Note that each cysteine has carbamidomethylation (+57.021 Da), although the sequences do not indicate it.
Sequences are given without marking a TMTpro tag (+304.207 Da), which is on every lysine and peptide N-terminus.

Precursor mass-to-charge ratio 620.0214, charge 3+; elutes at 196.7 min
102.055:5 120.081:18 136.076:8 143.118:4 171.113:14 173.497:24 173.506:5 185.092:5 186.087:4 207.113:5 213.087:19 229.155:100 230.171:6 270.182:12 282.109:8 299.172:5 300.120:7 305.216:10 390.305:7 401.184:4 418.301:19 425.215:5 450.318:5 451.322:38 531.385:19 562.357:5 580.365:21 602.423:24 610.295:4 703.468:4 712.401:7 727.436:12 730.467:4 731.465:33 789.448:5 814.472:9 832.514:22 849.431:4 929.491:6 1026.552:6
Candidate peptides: {"ILAETPDSFEK": "99%"}
PTMs: only the fixed ones
Calculated mass: 1857.0381 Da
Protein: Nuclear pore complex protein Nup88 (Nup88, Q8CEC0)
Location: 522-532
Organism: Mus musculus
Neutral mass: 1857.042 Da
Order not shown by the fragments: none
Identified fragments:
m/z 102.06: imm(E)
m/z 120.08: imm(F)
m/z 185.09: int. PD-CO
m/z 213.09: int. PD
m/z 282.11: int. PDS-H2O
m/z 300.12: int. PDS
m/z 305.22: whole tag
m/z 390.31: a1
m/z 418.30: b1
m/z 451.32: y1
m/z 531.39: b2
m/z 562.36: y2-H2O
m/z 580.37: y2
m/z 602.42: b3
m/z 703.47: a4
m/z 727.44: y3
m/z 731.47: b4
m/z 814.47: y4
m/z 832.51: b5
m/z 929.49: y5
m/z 1026.55: y6

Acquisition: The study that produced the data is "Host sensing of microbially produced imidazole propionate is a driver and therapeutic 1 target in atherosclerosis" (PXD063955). Organism of origin: Mus musculus. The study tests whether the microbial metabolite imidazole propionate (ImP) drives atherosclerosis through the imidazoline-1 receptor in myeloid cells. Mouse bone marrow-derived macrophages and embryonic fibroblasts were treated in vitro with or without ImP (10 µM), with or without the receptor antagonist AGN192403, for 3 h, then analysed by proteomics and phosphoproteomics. The digest was prepared with trypsin. Acquired on Orbitrap Fusion with HCD.